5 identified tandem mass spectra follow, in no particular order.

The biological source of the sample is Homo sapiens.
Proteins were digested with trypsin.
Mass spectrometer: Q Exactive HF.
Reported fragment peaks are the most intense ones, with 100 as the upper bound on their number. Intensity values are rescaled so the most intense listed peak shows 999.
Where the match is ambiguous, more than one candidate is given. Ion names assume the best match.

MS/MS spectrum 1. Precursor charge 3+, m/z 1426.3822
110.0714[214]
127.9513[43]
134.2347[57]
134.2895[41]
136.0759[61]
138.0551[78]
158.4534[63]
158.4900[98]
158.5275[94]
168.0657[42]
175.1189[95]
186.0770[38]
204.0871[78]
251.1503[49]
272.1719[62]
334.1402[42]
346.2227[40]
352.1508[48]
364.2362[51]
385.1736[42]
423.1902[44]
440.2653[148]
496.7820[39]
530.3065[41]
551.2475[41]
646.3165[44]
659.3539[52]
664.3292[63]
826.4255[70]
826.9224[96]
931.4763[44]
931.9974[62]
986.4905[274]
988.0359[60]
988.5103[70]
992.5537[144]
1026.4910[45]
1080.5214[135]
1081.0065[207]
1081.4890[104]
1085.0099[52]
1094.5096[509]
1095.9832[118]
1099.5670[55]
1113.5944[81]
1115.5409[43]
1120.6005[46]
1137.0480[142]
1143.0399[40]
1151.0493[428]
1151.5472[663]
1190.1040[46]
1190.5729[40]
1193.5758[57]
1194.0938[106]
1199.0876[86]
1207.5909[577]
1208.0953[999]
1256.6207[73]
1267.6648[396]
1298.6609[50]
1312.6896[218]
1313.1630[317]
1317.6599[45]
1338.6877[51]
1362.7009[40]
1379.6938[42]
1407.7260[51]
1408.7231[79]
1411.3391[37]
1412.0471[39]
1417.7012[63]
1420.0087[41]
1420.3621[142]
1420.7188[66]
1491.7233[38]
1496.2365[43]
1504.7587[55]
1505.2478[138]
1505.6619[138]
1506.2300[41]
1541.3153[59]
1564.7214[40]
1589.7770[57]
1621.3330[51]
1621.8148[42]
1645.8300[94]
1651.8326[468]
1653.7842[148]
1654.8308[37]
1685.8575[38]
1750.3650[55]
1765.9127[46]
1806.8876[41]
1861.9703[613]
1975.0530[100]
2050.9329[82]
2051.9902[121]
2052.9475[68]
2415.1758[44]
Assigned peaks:
  175.1189 y1
  530.3065 y4
  659.3539 y5
  986.4905 y8
  1099.5670 y9
  1267.6648 y11
  1338.6877 y12
  1651.8326 y15
  826.4255 y15 2+
  1861.9703 y17
  931.4763 y17 2+
  1975.0530 y18
  988.0359 y18 2+
  352.1508 b3
  423.1902 b4
  551.2475 b5
  664.3292 b6
  2050.9329 b18
  1094.5096 b19 2+
  1151.0493 b20 2+
  1207.5909 b21 2+
  1504.7587 b27 2+
  1407.7260 y13-H2O
  1408.7231 y13-NH3
  334.1402 b3-H2O
  646.3165 b6-H2O
  1199.0876 b21-NH3 2+
  1496.2365 b27-NH3 2+
  251.1503 int. LH
  364.2362 int. LHL
  385.1736 int. PESA
  110.0714 Imm-H
  136.0759 Imm-Y
  826.9224 y15 2+ M+1
  1151.5472 b20 2+ M+1
  1208.0953 b21 2+ M+1
  1505.2478 b27 2+ M+1
Best match: TSYAQLLEEC(+57.02)PRDETSGLHLLPLPESAPALPTEEQVQR at M+2
Assignment confidence: 90%
PTMs: carbamidomethylation on C10

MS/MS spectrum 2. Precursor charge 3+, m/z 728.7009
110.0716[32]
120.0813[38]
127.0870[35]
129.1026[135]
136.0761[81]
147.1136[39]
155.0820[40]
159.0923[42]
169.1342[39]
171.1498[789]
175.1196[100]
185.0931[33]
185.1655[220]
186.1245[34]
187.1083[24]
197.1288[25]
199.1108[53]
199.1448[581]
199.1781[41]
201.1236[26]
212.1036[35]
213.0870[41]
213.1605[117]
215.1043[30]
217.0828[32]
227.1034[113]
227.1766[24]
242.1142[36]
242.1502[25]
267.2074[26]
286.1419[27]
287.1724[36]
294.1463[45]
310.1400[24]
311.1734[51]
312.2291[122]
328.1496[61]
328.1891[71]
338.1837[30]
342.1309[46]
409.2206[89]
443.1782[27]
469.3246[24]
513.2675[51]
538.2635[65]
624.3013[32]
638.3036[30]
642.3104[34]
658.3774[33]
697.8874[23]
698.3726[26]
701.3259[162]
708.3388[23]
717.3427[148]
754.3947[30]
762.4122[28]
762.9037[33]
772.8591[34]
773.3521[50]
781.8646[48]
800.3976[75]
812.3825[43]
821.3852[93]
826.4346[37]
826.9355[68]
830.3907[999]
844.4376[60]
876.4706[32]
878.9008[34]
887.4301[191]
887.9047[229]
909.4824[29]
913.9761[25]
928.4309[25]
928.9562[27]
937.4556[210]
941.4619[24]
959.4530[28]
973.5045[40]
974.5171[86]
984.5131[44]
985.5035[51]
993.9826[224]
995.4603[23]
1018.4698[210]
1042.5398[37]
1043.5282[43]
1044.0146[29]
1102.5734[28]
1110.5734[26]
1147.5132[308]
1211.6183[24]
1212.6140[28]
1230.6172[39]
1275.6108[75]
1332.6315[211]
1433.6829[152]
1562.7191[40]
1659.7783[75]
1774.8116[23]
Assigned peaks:
  147.1136 y1
  973.5045 y8
  1110.5734 y9
  1211.6183 y10
  698.3726 y12 2+
  762.9037 y13 2+
  844.4376 y14 2+
  937.4556 y15 2+
  212.1036 b2
  311.1734 b3
  129.1026 y1-H2O
  928.9562 y15-NH3 2+
  294.1463 b3-NH3
  642.3104 b5-H2O
  110.0716 Imm-H
  136.0761 Imm-Y
  159.0923 Imm-W
  1212.6140 y10 M+1
Best match: NPVWYQ(+0.98)ALTHGLNEEQRK
Assignment confidence: 90%
PTMs: deamidation on Q6

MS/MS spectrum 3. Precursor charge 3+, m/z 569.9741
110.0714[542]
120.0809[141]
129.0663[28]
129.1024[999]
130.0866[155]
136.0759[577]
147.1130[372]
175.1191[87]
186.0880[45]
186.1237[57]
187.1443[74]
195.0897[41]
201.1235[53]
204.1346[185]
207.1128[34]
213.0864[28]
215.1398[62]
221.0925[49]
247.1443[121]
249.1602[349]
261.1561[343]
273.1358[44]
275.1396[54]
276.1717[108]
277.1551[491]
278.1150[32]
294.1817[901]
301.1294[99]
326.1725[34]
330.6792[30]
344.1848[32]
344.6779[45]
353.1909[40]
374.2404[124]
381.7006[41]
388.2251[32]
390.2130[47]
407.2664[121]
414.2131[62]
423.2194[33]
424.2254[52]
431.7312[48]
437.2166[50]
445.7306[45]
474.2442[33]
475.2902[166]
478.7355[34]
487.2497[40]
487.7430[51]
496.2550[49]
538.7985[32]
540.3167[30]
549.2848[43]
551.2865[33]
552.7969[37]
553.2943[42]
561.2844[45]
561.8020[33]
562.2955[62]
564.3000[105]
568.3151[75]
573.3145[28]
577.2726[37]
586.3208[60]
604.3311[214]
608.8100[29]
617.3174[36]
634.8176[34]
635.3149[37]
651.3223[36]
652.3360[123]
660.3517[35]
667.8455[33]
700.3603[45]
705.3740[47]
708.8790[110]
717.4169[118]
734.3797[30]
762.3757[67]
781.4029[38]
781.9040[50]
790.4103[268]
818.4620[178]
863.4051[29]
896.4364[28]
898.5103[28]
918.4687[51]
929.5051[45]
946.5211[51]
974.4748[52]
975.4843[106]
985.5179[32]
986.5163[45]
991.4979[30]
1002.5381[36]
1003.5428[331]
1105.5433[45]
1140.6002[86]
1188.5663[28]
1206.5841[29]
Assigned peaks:
  147.1130 y1
  204.1346 y2
  261.1561 y3
  374.2404 y4
  475.2902 y5
  604.3311 y6
  717.4169 y7
  818.4620 y8
  946.5211 y9
  1003.5428 y10
  1140.6002 y11
  652.3360 y12 2+
  708.8790 y13 2+
  790.4103 y14 2+
  568.3151 b4
  705.3740 b5
  353.1909 b5 2+
  381.7006 b6 2+
  445.7306 b7 2+
  991.4979 b8
  496.2550 b8 2+
  552.7969 b9 2+
  617.3174 b10 2+
  667.8455 b11 2+
  781.4029 b14 2+
  129.1024 y1-H2O
  130.0866 y1-NH3
  186.1237 y2-H2O
  586.3208 y6-H2O
  986.5163 y10-NH3
  561.8020 y11-H2O 2+
  562.2955 y11-NH3 2+
  700.3603 y13-NH3 2+
  781.9040 y14-NH3 2+
  275.1396 b2-NH3
  388.2251 b3-NH3
  551.2865 b4-NH3
  344.1848 b5-H2O 2+
  344.6779 b5-NH3 2+
  437.2166 b7-NH3 2+
  974.4748 b8-NH3
  487.2497 b8-H2O 2+
  487.7430 b8-NH3 2+
  608.8100 b10-NH3 2+
  540.3167 a4
  564.3000 parent-NH3 3+
  186.0880 int. GQ
  187.1443 int. TL-CO
  195.0897 int. HG
  215.1398 int. TL
  249.1602 int. YL-CO
  273.1358 int. YH-CO
  277.1551 int. YL
  301.1294 int. YH
  414.2131 int. LYH
  110.0714 Imm-H
  136.0759 Imm-Y
  553.2943 b9 2+ M+1
Best match: KYLYHGQTLETLGGK
Assignment confidence: 99%
PTMs: none

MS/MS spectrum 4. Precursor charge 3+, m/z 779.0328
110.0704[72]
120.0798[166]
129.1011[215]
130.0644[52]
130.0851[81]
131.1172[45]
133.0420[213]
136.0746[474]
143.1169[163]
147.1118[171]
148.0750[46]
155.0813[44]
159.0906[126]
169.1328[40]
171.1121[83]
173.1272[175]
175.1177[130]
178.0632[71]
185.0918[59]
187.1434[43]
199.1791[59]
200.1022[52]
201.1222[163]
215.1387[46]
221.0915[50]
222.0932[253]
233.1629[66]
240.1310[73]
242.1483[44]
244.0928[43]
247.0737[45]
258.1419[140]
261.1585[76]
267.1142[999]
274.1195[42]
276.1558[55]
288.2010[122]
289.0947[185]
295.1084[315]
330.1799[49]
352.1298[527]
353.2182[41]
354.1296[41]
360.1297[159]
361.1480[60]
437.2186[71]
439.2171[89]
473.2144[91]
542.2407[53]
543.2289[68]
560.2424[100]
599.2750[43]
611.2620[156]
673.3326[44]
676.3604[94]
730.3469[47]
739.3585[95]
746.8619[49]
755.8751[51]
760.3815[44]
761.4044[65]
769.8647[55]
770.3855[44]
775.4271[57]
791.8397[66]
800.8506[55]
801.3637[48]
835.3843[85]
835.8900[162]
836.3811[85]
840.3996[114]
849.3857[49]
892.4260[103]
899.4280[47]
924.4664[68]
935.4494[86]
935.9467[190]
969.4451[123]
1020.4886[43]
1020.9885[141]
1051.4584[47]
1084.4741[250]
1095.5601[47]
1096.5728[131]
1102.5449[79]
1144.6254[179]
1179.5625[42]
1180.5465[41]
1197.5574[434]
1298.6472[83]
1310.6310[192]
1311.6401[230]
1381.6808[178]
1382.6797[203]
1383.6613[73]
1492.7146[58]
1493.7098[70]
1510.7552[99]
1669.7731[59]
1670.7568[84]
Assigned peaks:
  147.1118 y1
  276.1558 y2
  439.2171 y3
  611.2620 y5
  739.3585 y6
  840.3996 y7
  969.4451 y8
  1084.4741 y9
  1197.5574 y10
  599.2750 y10 2+
  1310.6310 y11
  1381.6808 y12
  1510.7552 y13
  755.8751 y13 2+
  1670.7568 y14
  835.8900 y14 2+
  892.4260 y15 2+
  935.9467 y16 2+
  1020.9885 y18 2+
  1102.5449 y19 2+
  295.1084 b2
  352.1298 b3
  129.1011 y1-H2O
  130.0851 y1-NH3
  258.1419 y2-H2O
  1179.5625 y10-H2O
  1180.5465 y10-NH3
  1492.7146 y13-H2O
  1493.7098 y13-NH3
  746.8619 y13-H2O 2+
  267.1142 a2
  143.1169 int. GI-CO
  171.1121 int. GI
  173.1272 int. IS-CO
  201.1222 int. IS
  221.0915 int. YG
  274.1195 int. LC(+57.02)
  133.0420 Imm-C(cam)
  136.0746 Imm-Y
  1311.6401 y11 M+1
  1382.6797 y12 M+1
Best match: MYGISLC(+57.02)Q(+0.98)AILDETKGDYEK
Assignment confidence: 90%
PTMs: carbamidomethylation on C7 and deamidation on Q8

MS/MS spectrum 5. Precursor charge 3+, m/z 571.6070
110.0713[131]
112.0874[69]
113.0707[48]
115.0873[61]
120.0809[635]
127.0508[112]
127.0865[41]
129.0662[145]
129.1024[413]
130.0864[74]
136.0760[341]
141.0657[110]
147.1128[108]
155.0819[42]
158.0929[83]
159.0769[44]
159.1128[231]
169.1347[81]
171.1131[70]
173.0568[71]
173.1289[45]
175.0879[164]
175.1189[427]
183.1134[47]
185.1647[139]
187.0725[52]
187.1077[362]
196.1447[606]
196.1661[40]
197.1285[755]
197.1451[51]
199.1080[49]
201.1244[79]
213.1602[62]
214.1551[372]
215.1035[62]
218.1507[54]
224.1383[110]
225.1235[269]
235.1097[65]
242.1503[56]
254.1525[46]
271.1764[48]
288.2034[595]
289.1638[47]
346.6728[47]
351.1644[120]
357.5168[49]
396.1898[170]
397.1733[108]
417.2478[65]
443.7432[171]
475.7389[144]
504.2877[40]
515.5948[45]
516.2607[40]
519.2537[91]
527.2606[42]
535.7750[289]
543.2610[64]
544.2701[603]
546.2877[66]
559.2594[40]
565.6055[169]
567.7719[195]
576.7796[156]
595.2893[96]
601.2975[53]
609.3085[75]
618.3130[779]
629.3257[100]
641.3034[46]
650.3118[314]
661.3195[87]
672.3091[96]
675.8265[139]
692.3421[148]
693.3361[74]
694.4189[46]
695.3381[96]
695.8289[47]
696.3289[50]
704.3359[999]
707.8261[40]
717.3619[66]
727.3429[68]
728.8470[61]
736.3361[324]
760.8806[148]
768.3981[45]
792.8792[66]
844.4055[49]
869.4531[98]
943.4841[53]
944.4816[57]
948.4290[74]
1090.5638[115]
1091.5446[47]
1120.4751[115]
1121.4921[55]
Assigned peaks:
  175.1189 y1
  288.2034 y2
  417.2478 y3
  546.2877 y4
  475.7389 y7 2+
  576.7796 y8 2+
  650.3118 y9 2+
  707.8261 y10 2+
  736.3361 y11 2+
  792.8792 y12 2+
  242.1503 b2
  158.0929 y1-NH3
  629.3257 y5-CH4SO
  443.7432 y7-CH4SO 2+
  567.7719 y8-H2O 2+
  618.3130 y9-CH4SO 2+
  641.3034 y9-H2O 2+
  675.8265 y10-CH4SO 2+
  704.3359 y11-CH4SO 2+
  760.8806 y12-CH4SO 2+
  224.1383 b2-H2O
  225.1235 b2-NH3
  396.1898 b4-H2O
  397.1733 b4-NH3
  543.2610 b5-H2O
  214.1551 a2
  271.1764 a3
  565.6055 parent-H2O 3+
  112.0874 Imm-R-NH3
  120.0809 Imm-F
Best match: QLGDFW(+15.99)TRM(+15.99)EELR
Assignment confidence: 90%
PTMs: oxidation on W6 and oxidation on M9